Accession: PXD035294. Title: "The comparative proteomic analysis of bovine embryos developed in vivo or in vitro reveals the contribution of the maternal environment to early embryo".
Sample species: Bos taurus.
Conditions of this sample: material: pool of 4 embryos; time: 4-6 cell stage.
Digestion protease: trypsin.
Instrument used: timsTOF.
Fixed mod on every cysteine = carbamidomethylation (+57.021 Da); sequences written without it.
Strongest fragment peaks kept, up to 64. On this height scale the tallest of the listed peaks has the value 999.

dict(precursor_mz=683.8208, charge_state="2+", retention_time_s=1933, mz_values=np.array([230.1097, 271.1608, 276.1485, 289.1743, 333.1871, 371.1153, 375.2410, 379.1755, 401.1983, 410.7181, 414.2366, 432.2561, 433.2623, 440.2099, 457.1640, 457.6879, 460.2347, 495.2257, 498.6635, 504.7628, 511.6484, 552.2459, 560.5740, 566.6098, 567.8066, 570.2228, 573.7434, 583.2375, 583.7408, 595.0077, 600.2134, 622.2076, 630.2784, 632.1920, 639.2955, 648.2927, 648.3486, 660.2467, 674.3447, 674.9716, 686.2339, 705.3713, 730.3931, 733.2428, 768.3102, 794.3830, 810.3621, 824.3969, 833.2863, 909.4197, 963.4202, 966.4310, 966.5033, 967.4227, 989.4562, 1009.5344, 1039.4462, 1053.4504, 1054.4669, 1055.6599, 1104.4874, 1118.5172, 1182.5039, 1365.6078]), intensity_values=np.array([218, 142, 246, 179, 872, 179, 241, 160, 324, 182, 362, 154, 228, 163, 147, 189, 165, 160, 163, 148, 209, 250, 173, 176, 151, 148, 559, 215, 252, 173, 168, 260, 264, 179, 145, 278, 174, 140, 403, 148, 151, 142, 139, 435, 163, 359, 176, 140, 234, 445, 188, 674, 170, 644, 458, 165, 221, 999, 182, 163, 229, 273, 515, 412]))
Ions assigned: 333.1871 is y2; 401.1983 is b4; 432.2561 is y3; 440.2099 is b5-H2O; 583.2375 is y10-NH3^2; 583.7408 is y10-NH3^2+i; 639.2955 is y11-H2O^2; 648.2927 is y11^2; 794.3830 is y6; 909.4197 is y7; 966.4310 is y8; 989.4562 is y9-CH4SO; 1053.4504 is y9; 1182.5039 is y10
Leading candidate: ALESGDM(+15.99)NTVWK (confidence 90%)
PTMs: oxidation on M7 | Precursor mass error: +2.6 ppm | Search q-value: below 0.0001 | Protein: Ras GTPase-activating-like protein IQGAP1 (IQGAP1, A0A3Q1MIB0) | Residues whose order the peaks leave open: M7-T9, W11-K12